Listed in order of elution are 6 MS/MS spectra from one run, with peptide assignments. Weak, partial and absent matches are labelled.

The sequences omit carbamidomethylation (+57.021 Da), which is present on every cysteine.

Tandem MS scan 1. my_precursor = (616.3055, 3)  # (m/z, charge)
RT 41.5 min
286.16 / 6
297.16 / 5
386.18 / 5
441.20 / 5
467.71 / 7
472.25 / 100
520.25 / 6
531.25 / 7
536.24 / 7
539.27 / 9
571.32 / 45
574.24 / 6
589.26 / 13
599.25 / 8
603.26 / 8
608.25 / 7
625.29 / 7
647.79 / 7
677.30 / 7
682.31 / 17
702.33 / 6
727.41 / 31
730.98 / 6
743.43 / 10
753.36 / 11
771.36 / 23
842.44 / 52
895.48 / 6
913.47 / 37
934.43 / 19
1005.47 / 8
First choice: EKNQAEAYAN(deam)GVVPEAR (highly likely)
Precursor neutral mass: 1845.895 Da
Identified fragments: y4 at 472.25, y8 at 842.44, y5 at 571.32, y9 at 913.47, y7 at 727.41, b7 at 771.36, b8 at 934.43, b6-H2O at 682.31, b11^2 at 589.26, b7-H2O at 753.36, b9 at 1005.47, b8^2 at 467.71, y5^2 at 286.16, b7^2 at 386.18

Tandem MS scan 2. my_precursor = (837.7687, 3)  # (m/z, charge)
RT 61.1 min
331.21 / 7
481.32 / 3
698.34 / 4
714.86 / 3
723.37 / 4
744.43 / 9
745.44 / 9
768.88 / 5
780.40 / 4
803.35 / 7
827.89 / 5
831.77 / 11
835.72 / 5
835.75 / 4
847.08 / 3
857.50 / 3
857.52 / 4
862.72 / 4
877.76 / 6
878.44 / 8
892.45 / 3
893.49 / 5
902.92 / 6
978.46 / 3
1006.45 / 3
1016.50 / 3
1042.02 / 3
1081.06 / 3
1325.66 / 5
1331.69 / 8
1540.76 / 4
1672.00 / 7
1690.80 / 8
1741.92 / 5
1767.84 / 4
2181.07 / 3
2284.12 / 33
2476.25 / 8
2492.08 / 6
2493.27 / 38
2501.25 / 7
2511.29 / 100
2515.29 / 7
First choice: KVPGVQVQDNN(deam)GTGGSDISLNVGVR (about even); or KVPGVQVQDN(deam)NGTGGSDISLNVGVR (less likely); or KVPGVQVQ(deam)DNNGTGGSDISLNVGVR (less likely); or KVPGVQ(deam)VQDNNGTGGSDISLNVGVR (less likely)
These differ only in where the modification sits.
Precursor neutral mass: 2510.284 Da
Identified fragments (first sequence): y23 at 2284.12, precursor-H2O^3 at 831.77, y7 at 744.43, y14 at 1331.69, y3 at 331.21, b17^2 at 827.89, b14^2 at 698.34, y8 at 857.52, b18 at 1767.84, b5 at 481.32, b22 at 2181.07, y15-H2O^2 at 714.86

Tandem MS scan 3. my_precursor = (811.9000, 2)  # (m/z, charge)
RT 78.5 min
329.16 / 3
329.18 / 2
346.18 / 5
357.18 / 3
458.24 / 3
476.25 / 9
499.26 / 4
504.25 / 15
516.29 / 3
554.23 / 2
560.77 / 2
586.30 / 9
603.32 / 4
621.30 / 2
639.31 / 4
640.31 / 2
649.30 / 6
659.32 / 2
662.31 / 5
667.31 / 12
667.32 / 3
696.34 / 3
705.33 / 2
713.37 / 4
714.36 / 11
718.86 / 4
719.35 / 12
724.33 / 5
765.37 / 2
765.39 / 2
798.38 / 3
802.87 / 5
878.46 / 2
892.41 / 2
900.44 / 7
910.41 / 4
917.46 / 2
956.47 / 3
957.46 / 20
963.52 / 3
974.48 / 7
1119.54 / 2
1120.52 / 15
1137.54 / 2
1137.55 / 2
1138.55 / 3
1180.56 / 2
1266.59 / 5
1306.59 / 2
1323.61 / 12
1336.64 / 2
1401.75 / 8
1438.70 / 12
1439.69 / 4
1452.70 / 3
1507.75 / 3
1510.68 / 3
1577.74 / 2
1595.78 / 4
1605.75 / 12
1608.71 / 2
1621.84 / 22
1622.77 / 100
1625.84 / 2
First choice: NAIGFYGWQ(-nh3)SGLGNR (less likely)
Precursor neutral mass: 1621.785 Da
Identified fragments: precursor at 1622.77, y9 at 957.46, y10 at 1120.52, y13^2 at 719.35, y7 at 714.36, y6-NH3 at 586.30, y8 at 900.44, b6-NH3 at 649.30, y3 at 346.18, y6 at 603.32, y5-NH3 at 499.26, y3-NH3 at 329.16, y7-H2O at 696.34, y5 at 516.29, b7-H2O at 705.33, y10^2 at 560.77, b8-NH3 at 892.41, y12-H2O at 1306.59

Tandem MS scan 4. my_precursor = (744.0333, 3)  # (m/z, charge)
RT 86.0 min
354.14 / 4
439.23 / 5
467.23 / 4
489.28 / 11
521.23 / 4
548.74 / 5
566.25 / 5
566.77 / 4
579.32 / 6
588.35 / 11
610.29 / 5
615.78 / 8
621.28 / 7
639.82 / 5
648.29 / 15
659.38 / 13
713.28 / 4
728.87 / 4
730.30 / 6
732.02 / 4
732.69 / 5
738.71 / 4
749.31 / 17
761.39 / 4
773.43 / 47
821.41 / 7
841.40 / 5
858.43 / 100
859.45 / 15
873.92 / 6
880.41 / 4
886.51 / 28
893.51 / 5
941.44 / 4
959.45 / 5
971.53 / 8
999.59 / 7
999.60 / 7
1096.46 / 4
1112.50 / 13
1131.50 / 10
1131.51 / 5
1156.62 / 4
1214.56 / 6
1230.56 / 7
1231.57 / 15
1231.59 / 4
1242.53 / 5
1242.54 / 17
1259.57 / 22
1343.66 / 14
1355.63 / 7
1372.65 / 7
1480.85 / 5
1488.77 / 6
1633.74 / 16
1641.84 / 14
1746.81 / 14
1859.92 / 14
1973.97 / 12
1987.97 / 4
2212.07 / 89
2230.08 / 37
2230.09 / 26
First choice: QQNLLGSYDAFLPIGDNNTK with a sodium ion in place of a proton (+21.982 Da) (unlocalised) (about even)
Precursor neutral mass: 2229.078 Da
Identified fragments: y8 at 858.43, precursor at 2230.08, b11 at 1259.57, b11-NH3 at 1242.54, y15 at 1633.74, a11 at 1231.57, y6 at 648.29, y17 at 1859.92, y16 at 1746.81, b10 at 1112.50, y18 at 1973.97, y9 at 971.53, b12-NH3 at 1355.63, b12 at 1372.65, y16^2 at 873.92, b5-H2O at 579.32, y8-NH3 at 841.40, b3-NH3 at 354.14, y7 at 761.39, b4-NH3 at 467.23

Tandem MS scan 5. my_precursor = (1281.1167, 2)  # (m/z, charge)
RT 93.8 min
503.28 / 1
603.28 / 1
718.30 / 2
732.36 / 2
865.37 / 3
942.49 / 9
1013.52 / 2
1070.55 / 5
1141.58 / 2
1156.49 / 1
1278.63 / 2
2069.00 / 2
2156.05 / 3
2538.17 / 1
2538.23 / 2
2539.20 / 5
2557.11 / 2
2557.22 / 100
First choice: STNVSNN(deam)FGSFLFAGATLDNDQIK (more likely than not); or STN(deam)VSNNFGSFLFAGATLDNDQIK (less likely); or STNVSN(deam)NFGSFLFAGATLDNDQIK (less likely)
These differ only in where the modification sits.
Protein match: Tail sheath (A0AB39AIR5)
Precursor neutral mass: 2560.219 Da
Identified fragments (first sequence): b8 at 865.37, b7 at 718.30, y6 at 732.36, b11 at 1156.49, b6 at 603.28, y4 at 503.28

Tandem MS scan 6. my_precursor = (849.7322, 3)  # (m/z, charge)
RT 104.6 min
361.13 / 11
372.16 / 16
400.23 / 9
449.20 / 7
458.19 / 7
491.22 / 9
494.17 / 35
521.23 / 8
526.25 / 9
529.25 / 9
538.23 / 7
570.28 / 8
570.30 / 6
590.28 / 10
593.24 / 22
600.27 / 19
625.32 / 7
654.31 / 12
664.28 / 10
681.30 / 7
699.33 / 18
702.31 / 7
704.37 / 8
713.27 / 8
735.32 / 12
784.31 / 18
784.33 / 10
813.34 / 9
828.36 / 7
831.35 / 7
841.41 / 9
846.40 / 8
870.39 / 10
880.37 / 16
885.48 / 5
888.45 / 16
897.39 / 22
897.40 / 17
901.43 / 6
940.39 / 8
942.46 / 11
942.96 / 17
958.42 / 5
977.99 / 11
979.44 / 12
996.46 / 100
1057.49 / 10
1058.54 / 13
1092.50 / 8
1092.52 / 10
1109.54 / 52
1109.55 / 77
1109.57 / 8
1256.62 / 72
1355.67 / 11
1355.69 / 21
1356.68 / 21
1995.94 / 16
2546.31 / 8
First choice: NQEPEDALVLFVEDVNAAVDGSTD (almost certain)
Protein match: Capsid and scaffold protein (A0A6M4B771)
Precursor neutral mass: 2546.175 Da
Identified fragments: b9 at 996.46, b10 at 1109.55, b11 at 1256.62, y5 at 494.17, y6 at 593.24, b8 at 897.39, b12+i at 1356.68, b12 at 1355.69, b7 at 784.31, b8-NH3 at 880.37, b3 at 372.16, y8 at 735.32, b9-NH3 at 979.44, y4-H2O at 361.13, b10-NH3 at 1092.52, y7 at 664.28, internal FVED at 491.22, internal PEDAL at 526.25, b6 at 713.27, internal PEDALV at 625.32, y9-H2O at 831.35, internal EDVN at 458.19

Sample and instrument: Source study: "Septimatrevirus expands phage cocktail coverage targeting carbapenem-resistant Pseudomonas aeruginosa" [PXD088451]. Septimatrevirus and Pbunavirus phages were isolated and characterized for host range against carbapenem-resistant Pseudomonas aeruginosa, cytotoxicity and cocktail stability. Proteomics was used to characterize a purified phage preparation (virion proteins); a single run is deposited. The proteins underwent trypsin digestion. Recorded on timsTOF HT.